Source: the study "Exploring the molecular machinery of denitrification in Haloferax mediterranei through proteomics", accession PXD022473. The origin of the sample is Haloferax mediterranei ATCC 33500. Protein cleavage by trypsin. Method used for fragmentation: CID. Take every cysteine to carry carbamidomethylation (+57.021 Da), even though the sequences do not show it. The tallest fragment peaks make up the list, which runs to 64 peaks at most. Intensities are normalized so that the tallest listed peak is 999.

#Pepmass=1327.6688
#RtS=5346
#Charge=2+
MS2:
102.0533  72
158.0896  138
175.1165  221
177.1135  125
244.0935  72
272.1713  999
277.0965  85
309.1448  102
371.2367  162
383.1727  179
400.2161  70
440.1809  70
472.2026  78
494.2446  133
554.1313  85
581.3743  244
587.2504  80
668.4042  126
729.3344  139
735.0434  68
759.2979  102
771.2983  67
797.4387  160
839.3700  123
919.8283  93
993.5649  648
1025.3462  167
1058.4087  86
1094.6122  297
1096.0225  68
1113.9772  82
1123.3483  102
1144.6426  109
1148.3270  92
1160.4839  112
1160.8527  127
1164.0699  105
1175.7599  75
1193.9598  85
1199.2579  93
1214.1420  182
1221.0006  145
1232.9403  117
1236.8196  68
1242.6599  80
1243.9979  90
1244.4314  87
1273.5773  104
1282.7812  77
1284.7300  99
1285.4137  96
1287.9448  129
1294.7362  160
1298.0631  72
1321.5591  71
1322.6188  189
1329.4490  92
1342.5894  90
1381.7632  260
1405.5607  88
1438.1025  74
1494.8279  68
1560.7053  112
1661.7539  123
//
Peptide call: AGSIEEAAGCDVLSTVTPVESPIVPR (strong)
Mods: only the fixed ones
Monoisotopic mass: 2653.3269 Da
Error: -1.4 ppm
Protein: Alanine dehydrogenase (ocd1, I3R1P5)
Protein positions: 186-211
Precursor neutral mass: 2653.323 Da
Fragment assignments:
mz,ion
272.17,y2
993.56,y9
1094.61,y10
1381.76,y13
581.37,y5
175.12,y1
371.24,y3
1294.74,y12
797.44,y7
729.33,b8
158.09,y1-NH3
668.40,y6
1661.75,b17
1160.48,b12
1560.71,b16
1273.58,b13
1342.59,b14-H2O
102.05,immonium E
1494.83,y14